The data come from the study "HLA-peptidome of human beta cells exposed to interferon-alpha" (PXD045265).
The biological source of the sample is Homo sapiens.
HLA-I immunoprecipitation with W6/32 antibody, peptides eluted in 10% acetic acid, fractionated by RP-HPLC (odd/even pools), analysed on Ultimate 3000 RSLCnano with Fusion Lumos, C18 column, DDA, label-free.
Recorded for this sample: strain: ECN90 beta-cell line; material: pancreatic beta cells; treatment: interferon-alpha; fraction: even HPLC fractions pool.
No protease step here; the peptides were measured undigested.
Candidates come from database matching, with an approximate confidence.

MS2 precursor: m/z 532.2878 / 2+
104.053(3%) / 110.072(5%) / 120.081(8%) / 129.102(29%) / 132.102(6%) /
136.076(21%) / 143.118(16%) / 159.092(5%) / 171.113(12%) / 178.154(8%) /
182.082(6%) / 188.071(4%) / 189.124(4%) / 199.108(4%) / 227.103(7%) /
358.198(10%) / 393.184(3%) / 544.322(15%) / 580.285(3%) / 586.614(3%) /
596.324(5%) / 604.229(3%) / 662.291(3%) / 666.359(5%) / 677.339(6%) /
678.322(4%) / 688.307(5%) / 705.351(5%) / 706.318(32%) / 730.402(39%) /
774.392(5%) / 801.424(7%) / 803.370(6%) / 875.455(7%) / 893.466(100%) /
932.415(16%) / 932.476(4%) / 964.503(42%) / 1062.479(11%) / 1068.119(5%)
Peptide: VAYWRQAGL 99%
PTMs: none | Theoretical neutral mass: 1062.5611 Da | Error: -0.0 ppm | Residues whose order the peaks leave open: R5-A7
Peak identities:
ion	m/z
y1	132.102
y2	189.124
y5	544.322
y6	730.402
y7	893.466
y8	964.503
b2	171.113
b7	875.455
b8	932.476
a2	143.118
Imm-Y	136.076
Imm-W	159.092